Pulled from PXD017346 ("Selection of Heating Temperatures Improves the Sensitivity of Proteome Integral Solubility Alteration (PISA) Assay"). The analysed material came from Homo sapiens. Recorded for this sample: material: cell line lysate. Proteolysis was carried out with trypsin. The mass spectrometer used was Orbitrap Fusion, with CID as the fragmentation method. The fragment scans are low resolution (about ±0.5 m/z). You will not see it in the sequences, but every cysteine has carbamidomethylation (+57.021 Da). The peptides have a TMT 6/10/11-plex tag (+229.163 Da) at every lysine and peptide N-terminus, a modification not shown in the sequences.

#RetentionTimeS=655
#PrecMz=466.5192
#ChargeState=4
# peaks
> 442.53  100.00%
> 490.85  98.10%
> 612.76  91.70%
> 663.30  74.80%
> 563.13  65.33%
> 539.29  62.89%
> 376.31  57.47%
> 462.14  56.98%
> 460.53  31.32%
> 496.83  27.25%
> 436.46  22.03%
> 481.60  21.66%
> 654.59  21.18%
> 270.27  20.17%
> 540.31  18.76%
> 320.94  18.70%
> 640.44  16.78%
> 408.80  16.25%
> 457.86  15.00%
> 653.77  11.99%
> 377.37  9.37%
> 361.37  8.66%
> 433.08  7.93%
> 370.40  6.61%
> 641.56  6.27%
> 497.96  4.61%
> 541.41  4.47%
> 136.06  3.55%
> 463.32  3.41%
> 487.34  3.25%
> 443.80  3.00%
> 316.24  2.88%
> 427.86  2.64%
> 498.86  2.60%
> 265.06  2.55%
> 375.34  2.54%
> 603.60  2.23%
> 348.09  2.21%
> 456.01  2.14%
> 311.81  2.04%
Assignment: MNRPAPVEVTYK
Posterior probability: 0.99
PTMs: only the fixed ones
Elemental formula: C78[13C]8H141N19[15N]2O22S
Calculated monoisotopic mass: 1862.0490 Da
Mass error: -0.7 ppm
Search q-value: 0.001
Protein match: Protein tyrosine phosphatase type IVA 1 (PTP4A1, Q93096)
Protein positions: 4-15
Protein's organism: Homo sapiens
Fragment annotation:
136.06: immonium Y
270.27: y2++
316.24: b3++
320.94: y3++
361.37: b1
370.40: y4++
376.31: y1
377.37: y1 13C
462.14: parent-H2O++++
539.29: y2
540.31: y2 13C
563.13: b8++
612.76: b9++
640.44: y3
641.56: y3 13C
663.30: b10++